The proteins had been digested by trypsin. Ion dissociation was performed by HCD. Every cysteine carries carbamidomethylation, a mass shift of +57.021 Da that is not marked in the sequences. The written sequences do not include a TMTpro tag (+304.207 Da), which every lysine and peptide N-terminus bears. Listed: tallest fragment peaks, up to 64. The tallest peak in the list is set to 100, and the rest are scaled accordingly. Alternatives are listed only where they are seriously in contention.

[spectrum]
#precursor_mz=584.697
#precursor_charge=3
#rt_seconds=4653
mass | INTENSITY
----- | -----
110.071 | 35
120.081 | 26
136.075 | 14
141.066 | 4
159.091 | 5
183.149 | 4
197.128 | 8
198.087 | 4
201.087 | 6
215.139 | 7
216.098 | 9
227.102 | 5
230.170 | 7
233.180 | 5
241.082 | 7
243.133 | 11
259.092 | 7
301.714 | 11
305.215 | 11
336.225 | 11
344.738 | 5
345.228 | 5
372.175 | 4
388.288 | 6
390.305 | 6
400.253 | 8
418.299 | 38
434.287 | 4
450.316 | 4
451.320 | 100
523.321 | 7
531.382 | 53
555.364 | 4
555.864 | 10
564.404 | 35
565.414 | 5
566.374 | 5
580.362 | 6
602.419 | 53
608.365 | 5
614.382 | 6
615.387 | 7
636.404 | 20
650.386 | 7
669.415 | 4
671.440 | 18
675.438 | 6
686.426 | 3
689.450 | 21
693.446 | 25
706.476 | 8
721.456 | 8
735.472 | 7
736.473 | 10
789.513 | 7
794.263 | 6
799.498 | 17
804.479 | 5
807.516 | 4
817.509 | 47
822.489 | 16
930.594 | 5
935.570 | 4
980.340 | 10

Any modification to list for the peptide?
No reportable modification.

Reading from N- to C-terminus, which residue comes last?
Lysine, i.e. K.

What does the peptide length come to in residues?
It contains 10 residues.

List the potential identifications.
  LLASQLEEIK	99%

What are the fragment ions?
- 198.09: internal-SQ-H2O
- 215.14: internal-LE-CO
- 216.10: internal-SQ
- 241.08: internal-EE-H2O
- 243.13: internal-LE
- 259.09: internal-EE
- 305.22: tag ion
- 372.18: internal-LEE
- 390.31: a1
- 418.30: b1
- 451.32: y1
- 531.38: b2
- 564.40: y2
- 602.42: b3
- 671.44: b4-H2O
- 675.44: y3-H2O
- 689.45: b4
- 693.45: y3
- 789.51: a5
- 799.50: b5-H2O
- 804.48: y4-H2O
- 817.51: b5
- 822.49: y4
- 930.59: b6
- 935.57: y5

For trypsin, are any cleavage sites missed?
No.